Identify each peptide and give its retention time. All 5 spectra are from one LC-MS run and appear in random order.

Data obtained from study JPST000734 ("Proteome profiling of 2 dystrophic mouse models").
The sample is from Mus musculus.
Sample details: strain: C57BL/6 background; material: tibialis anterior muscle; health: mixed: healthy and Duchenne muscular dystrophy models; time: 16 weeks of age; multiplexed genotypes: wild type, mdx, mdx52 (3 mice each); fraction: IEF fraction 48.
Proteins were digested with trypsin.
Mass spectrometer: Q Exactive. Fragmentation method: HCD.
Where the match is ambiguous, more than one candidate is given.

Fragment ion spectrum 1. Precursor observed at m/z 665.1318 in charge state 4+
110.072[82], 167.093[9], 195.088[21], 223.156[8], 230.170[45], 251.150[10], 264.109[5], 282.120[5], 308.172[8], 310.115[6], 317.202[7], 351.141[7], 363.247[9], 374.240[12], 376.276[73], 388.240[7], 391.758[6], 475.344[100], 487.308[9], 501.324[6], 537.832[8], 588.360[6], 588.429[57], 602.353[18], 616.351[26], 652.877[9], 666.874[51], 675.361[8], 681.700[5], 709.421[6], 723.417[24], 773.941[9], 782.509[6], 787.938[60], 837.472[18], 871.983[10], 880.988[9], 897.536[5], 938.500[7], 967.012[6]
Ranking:
- (+229.16)-SALDK(+229.16)TEELEVSN(+0.98)GHLVK(+229.16) (confidence 0.99)
Matched peaks: 376.276 = y1, 475.344 = y2, 588.429 = y3, 363.247 = y4++, 782.509 = y5, 391.758 = y5++, 897.536 = y6, 317.202 = b1, 388.240 = b2, 501.324 = b3, 616.351 = b4, 487.308 = b5++, 537.832 = b6++, 602.353 = b7++, 666.874 = b8++, 723.417 = b9++, 787.938 = b10++, 837.472 = b11++, 880.988 = b12++, 938.500 = b13++, 967.012 = b14++, 871.983 = b12-H2O++, 167.093 = int(GH-CO), 195.088 = int(GH), 223.156 = int(HL-CO), 251.150 = int(HL), 308.172 = int(GHL), 310.115 = int(N(+0.98)GH), 110.072 = imm H, 230.170 = intact tag
RT (min): 44.5

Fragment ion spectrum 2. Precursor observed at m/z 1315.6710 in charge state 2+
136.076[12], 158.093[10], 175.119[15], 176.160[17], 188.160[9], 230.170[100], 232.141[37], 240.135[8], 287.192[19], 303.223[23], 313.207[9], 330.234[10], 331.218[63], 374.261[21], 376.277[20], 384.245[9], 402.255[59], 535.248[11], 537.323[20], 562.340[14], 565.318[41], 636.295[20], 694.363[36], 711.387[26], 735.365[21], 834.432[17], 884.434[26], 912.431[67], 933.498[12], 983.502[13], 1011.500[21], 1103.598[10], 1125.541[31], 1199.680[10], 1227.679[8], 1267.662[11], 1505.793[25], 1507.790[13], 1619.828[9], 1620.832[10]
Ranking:
- (+229.16)-TAYEW(+31.99)VNPAAYGLVVVTSSEGR (confidence 0.90)
Matched peaks: 175.119 = y1, 232.141 = y2, 535.248 = y5, 636.295 = y6, 735.365 = y7, 834.432 = y8, 933.498 = y9, 1103.598 = y11, 1505.793 = y15, 1619.828 = y16, 331.218 = b1, 402.255 = b2, 565.318 = b3, 694.363 = b4, 912.431 = b5, 1011.500 = b6, 1125.541 = b7, 158.093 = y1-NH3, 384.245 = b2-H2O, 303.223 = a1, 374.261 = a2, 537.323 = a3, 884.434 = a5, 983.502 = a6, 240.135 = int(PAA), 136.076 = imm Y, 230.170 = intact tag, 1620.832 = y16 M+1
RT (min): 58.8

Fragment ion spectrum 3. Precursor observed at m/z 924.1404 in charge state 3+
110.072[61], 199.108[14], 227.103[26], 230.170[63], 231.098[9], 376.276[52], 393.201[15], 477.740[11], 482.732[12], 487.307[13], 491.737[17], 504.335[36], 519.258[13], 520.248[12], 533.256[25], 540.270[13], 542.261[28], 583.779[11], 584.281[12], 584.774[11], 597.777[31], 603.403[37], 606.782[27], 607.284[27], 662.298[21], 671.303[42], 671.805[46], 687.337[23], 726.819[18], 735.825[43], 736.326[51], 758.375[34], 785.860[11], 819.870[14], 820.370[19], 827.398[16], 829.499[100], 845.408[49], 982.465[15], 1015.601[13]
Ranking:
- (+229.16)-M(+31.99)FFASHTEEEVSVSVPEVQK(+229.16) (confidence 0.90)
Matched peaks: 376.276 = y1, 504.335 = y2, 603.403 = y3, 829.499 = y5, 1015.601 = y7, 393.201 = b1, 540.270 = b2, 687.337 = b3, 758.375 = b4, 845.408 = b5, 982.465 = b6, 491.737 = b6++, 542.261 = b7++, 606.782 = b8++, 671.303 = b9++, 735.825 = b10++, 487.307 = y2-NH3, 827.398 = b5-H2O, 482.732 = b6-H2O++, 533.256 = b7-H2O++, 597.777 = b8-H2O++, 662.298 = b9-H2O++, 726.819 = b10-H2O++, 819.870 = b12-H2O++, 199.108 = int(PE-CO), 227.103 = int(PE), 231.098 = int(TE), 110.072 = imm H, 230.170 = intact tag, 607.284 = b8++ M+1, 671.805 = b9++ M+1, 736.326 = b10++ M+1, 820.370 = b12-H2O++ M+1
RT (min): 49.2

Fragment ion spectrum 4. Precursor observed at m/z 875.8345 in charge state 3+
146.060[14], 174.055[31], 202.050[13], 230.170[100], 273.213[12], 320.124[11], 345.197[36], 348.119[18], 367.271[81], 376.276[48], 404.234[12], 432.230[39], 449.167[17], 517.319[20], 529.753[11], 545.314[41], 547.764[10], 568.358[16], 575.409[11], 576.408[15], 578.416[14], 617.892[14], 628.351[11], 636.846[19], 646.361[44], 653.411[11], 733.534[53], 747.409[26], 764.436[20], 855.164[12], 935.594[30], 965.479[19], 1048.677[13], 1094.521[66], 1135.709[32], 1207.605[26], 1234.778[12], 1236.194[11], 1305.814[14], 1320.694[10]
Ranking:
- (+229.16)-DSITTW(+31.99)EILAVSLSDK(+229.16)K(+229.16) (confidence 0.90)
Matched peaks: 376.276 = y1, 733.534 = y2, 367.271 = y2++, 935.594 = y4, 1048.677 = y5, 1135.709 = y6, 568.358 = y6++, 1234.778 = y7, 617.892 = y7++, 1305.814 = y8, 653.411 = y8++, 345.197 = b1, 432.230 = b2, 545.314 = b3, 646.361 = b4, 747.409 = b5, 965.479 = b6, 1094.521 = b7, 1207.605 = b8, 1320.694 = b9, 628.351 = b4-H2O, 404.234 = a2, 517.319 = a3, 320.124 = int(TW(+31.99)), 348.119 = int(W(+31.99)E), 449.167 = int(TW(+31.99)E), 230.170 = intact tag
RT (min): 58.1

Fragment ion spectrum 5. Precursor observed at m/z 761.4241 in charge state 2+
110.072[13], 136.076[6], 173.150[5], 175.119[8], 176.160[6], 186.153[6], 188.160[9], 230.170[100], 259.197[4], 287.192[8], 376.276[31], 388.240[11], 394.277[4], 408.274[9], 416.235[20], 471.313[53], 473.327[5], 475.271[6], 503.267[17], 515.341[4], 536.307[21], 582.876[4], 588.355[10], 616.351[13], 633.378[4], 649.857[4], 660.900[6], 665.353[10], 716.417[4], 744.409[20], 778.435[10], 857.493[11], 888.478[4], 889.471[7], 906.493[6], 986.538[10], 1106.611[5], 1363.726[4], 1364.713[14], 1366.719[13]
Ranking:
- (+229.16)-GESIQLEC(+57.02)K(+229.16) (confidence 0.99)
Matched peaks: 376.276 = y1, 536.307 = y2, 665.353 = y3, 778.435 = y4, 906.493 = y5, 1106.611 = y7, 287.192 = b1, 416.235 = b2, 503.267 = b3, 616.351 = b4, 744.409 = b5, 857.493 = b6, 986.538 = b7, 888.478 = y5-H2O, 889.471 = y5-NH3, 259.197 = a1, 388.240 = a2, 475.271 = a3, 588.355 = a4, 716.417 = a5, 230.170 = intact tag
RT (min): 36.4